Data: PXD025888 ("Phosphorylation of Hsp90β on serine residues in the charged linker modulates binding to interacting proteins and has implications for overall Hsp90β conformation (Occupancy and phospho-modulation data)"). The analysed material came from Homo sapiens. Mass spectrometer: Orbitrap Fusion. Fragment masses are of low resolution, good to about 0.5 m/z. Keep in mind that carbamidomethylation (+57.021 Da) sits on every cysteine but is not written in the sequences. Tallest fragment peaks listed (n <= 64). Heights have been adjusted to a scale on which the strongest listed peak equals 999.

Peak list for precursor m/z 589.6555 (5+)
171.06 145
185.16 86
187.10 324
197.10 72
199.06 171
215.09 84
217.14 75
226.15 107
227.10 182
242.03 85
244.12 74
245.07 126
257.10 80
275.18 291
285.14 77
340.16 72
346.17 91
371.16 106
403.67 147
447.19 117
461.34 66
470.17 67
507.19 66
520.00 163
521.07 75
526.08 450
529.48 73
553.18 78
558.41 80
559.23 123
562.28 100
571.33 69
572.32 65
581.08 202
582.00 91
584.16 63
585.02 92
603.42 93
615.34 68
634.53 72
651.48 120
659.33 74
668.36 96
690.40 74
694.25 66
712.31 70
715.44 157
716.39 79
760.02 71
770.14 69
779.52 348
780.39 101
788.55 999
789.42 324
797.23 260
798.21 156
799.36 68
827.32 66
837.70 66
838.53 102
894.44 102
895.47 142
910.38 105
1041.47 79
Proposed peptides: no peptide assigned